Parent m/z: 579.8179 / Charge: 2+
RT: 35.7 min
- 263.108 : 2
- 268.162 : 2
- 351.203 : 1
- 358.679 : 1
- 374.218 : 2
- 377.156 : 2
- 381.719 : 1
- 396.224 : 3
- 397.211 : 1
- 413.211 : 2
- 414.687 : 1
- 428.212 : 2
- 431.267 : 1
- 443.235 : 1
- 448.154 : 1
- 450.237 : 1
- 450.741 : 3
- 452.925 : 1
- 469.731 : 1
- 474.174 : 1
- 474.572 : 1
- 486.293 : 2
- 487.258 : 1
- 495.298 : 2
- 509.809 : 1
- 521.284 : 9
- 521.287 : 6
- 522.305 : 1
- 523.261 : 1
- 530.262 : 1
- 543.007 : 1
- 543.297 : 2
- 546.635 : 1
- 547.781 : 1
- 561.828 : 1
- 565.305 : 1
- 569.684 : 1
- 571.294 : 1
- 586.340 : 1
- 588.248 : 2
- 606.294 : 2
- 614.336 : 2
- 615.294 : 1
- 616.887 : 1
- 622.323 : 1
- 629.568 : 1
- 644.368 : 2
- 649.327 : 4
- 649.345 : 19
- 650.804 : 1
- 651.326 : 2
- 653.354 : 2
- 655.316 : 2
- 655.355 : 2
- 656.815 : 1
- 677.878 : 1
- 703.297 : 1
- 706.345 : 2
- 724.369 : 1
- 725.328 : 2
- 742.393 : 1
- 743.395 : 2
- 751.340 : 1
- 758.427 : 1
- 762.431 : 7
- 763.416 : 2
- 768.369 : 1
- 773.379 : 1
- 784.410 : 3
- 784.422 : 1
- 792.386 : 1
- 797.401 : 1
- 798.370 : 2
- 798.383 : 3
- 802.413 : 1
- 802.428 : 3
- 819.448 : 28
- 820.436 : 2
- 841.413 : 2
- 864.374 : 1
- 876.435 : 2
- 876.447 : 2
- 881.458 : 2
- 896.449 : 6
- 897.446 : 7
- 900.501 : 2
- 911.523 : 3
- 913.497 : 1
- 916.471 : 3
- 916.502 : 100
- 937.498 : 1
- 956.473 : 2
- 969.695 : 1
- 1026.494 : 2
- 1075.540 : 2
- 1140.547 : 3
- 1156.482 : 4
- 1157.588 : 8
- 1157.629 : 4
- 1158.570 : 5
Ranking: {"LEPGLQFAQR": "99%"}
Monoisotopic mass: 1157.6193 Da | Explained intensity: 51% | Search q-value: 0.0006 | Residues whose order the peaks leave open: L1-E2, A8-R10
Ions assigned:
y3 +AQR: 374.218
y4 +F: 521.284
y5 +Q: 649.345
y6 +L: 762.431
y6(2+): 381.719
y7 +G: 819.448
y8 +P: 916.502
b4: 397.211
y7-NH3: 802.428
y8-NH3(2+): 450.237
int PGLQ: 396.224
int PGLQF: 543.297
int PGLQFA: 614.336

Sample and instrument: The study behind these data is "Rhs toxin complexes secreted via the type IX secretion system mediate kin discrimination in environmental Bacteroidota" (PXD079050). The sample comes from Chryseobacterium nematophagum. Recorded for this sample: material: culture supernatant (secreted proteins); time: overnight culture; extract: TCA precipitation. Enzyme used for proteolysis: trypsin. Instrument: timsTOF HT.